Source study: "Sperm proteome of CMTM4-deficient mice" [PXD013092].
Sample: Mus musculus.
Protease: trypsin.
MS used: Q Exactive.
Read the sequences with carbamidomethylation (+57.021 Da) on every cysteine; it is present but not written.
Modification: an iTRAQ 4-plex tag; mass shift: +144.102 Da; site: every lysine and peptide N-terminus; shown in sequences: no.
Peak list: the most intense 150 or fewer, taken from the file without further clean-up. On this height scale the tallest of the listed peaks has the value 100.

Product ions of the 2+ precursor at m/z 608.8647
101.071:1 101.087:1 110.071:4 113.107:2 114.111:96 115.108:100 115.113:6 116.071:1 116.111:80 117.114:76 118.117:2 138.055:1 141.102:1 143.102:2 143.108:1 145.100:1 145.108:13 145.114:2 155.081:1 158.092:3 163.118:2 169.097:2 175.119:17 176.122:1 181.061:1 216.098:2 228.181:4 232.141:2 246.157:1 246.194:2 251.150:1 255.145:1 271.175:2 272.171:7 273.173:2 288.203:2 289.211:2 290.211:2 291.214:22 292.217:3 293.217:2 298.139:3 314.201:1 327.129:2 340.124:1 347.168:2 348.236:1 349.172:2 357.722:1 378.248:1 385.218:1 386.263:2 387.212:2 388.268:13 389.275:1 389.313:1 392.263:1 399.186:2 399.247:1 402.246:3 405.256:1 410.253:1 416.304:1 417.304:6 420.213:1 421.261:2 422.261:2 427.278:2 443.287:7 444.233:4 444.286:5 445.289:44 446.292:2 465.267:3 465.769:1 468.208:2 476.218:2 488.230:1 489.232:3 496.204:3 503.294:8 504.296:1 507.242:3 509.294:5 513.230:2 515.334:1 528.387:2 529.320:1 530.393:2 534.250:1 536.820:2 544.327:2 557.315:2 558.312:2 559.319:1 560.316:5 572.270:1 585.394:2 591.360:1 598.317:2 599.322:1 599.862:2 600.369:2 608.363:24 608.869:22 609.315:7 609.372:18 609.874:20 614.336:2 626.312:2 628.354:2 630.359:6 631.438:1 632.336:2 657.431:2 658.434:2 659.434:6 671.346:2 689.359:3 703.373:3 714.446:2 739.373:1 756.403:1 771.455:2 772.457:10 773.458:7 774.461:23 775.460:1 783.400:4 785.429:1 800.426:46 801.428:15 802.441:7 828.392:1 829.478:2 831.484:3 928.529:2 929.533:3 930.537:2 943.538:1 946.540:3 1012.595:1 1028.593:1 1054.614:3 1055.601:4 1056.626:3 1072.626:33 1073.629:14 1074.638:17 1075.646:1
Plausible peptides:
  KPAETNLR, very strong
Mods: only the fixed ones
Elemental formula: C47[13C]6H93N15[15N]2O15
Calculated mass: 1215.7179 Da
Error: -2.5 ppm
Intensity explained: 58%
Backbone bonds with an ion: 7 of 7
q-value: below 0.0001
Order not shown by the fragments: none
Matched peaks: 114.111 = reporter, 115.108 = reporter, 115.113 = reporter, 116.111 = reporter, 117.114 = reporter, 118.117 = reporter isotope, 145.108 = cleaved tag, 158.092 = y1-NH3+, 175.119 = y1+, 176.122 = y1+ isotope, 271.175 = y2-NH3+, 288.203 = y2+, 298.139 = PAE internal, 357.722 = b4++, 385.218 = y3-NH3+, 389.313 = a1+, 399.186 = PAET internal, 402.246 = y3+, 417.304 = b1+, 465.267 = b6++, 465.769 = b6++ isotope, 503.294 = y4+, 504.296 = y4+ isotope, 513.230 = PAETN internal, 585.394 = b3+, 599.862 = precursor-H2O++, 600.369 = precursor-H2O++ isotope, 608.869 = precursor++, 609.372 = precursor++ isotope, 609.874 = precursor++ 2nd isotope, 626.312 = PAETNL internal, 632.336 = y5+, 703.373 = y6+, 714.446 = b4+, 783.400 = y7-NH3+, 800.426 = y7+, 801.428 = y7+ isotope, 929.533 = b6+, 930.537 = b6+ isotope